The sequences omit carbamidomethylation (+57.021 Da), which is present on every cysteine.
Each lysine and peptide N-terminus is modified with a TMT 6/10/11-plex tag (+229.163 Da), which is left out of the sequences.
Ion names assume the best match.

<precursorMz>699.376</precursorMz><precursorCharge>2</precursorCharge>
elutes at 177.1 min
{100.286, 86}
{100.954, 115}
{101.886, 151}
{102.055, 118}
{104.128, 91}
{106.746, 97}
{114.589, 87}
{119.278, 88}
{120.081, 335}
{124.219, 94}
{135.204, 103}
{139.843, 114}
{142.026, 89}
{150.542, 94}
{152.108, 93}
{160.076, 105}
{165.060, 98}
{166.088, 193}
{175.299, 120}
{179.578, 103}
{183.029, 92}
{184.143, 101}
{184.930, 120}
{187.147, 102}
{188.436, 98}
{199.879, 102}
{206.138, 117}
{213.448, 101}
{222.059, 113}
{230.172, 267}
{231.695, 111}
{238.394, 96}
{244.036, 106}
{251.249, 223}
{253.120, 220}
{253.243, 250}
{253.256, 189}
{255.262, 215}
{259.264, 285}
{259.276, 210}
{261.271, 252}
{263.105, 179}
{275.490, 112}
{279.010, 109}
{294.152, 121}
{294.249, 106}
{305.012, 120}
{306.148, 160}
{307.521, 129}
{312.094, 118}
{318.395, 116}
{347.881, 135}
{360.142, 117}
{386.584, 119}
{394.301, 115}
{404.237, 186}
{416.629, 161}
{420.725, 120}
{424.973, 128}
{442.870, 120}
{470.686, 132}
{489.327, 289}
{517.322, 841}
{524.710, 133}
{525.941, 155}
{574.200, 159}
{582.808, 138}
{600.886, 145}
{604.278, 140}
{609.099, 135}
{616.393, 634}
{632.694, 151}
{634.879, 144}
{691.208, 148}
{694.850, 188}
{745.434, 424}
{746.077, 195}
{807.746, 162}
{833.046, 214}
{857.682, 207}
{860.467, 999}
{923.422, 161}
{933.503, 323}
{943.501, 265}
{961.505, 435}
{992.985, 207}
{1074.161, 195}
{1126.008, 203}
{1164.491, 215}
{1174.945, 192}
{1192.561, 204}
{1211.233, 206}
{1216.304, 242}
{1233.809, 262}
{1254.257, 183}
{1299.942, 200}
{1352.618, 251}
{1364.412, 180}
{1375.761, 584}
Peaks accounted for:
mz,ion
860.467,b6
517.322,b3
616.393,b4
961.505,b7
745.434,b5
120.081,immonium F
489.327,a3
230.172,tag ion
943.501,b7-18
253.120,y2
166.088,y1
404.237,b2
306.148,y3-18
102.055,immonium E
Rank 1: SSLVEDTIASF
Match confidence: 90%
Monoisotopic mass: 1396.7289 Da
Share of listed intensity explained: 29%
Cleavages seen: 8 of 10
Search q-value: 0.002
Neutral mass: 1396.737 Da
Termini: one end was not made by the enzyme
Residues whose order the peaks leave open: S1-S2, I8-A9

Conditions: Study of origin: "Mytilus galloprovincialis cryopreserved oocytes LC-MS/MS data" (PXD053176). Source species: Mytilus galloprovincialis. Sample details: material: oocytes; multiplexed conditions: seawater control, DMSO 1.5 M, ethylene glycol 1.5 M, each cryoprotectant with flash freezing or monitored slow freezing; fraction: 3. Cleaved with trypsin. Note that the instrument was LTQ Orbitrap Elite.